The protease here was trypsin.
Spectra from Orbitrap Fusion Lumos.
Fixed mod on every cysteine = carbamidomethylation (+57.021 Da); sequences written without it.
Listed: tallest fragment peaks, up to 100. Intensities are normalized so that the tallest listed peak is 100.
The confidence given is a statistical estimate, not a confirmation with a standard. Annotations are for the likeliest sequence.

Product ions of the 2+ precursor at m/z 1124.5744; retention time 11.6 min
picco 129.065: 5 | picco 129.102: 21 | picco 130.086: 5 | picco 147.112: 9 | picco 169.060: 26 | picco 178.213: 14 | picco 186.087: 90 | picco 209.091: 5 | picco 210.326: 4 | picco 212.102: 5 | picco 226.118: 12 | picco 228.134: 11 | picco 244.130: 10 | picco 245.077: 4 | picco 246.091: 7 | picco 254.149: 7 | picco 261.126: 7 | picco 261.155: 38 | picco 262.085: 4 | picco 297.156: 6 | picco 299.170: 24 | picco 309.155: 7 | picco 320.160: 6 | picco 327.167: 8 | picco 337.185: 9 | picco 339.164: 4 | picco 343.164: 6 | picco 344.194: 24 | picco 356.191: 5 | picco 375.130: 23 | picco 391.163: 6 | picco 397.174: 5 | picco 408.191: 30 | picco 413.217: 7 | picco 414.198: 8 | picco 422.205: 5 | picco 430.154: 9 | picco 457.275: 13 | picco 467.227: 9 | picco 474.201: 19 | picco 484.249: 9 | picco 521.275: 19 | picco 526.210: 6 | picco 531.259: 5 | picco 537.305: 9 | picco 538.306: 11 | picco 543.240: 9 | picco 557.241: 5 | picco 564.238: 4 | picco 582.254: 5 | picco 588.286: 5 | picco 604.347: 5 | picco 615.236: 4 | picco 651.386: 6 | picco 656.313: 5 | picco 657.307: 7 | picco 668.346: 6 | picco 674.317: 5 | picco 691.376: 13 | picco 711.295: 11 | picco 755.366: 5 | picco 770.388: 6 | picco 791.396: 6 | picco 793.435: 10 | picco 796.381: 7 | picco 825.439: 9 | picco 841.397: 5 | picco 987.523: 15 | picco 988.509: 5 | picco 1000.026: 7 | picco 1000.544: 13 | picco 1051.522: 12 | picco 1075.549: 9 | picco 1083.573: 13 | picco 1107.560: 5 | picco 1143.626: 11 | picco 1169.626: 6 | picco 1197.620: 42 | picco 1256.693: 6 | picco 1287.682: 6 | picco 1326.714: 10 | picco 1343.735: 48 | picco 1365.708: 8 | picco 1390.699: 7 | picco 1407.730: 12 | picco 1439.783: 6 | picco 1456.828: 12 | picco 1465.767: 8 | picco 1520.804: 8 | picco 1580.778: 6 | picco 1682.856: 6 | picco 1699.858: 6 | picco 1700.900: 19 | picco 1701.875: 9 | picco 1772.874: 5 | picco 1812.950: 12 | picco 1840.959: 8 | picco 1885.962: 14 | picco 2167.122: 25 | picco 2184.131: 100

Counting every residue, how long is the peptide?
Number of residues: 20.

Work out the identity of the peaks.
ion	m/z
y1+	147.112
y2+	261.155
y3+	408.191
y4+	521.275
y5+	668.346
y6+	755.366
y9+	1051.522
y12+	1407.730
y13+	1520.804
y14++	825.439
b2+	186.087
b3+	299.170
b4+	413.217
b5+	484.249
b8+	841.397
b11+	1197.620
b13+	1365.708
b15+	1580.778
b17+	1840.959
y1-H2O+	129.102
y1-NH3+	130.086
y2-NH3+	244.130
y3-CH4SO+	344.194
y3-NH3+	391.163
y4-CH4SO+	457.275
y5-CH4SO+	604.347
y6-CH4SO+	691.376
y9-CH4SO+	987.523
y10-CH4SO+	1143.626
y12-CH4SO+	1343.735
y12-NH3+	1390.699
y13-CH4SO+	1456.828
y14-CH4SO++	793.435
y15-CH4SO+	1700.900
y17-CH4SO+	1885.962
b2-NH3+	169.060
b5-NH3+	467.227
b6-NH3+	582.254
b7-NH3+	711.295
a11+	1169.626
a17+	1812.950
PAQ internal	297.156
QLN internal	356.191
LNAD internal	414.198
NADE internal	430.154
PAQSF internal	531.259

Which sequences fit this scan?
GQLNADEISLRPAQSFLM(ox)NK [99%]

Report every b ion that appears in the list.
b2, b3, b4, b5, b8, b11, b13, b15 and b17.

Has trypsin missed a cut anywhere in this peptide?
None were missed.

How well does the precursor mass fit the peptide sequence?
We calculate m/z 1124.5732, so the error is +1.1 ppm.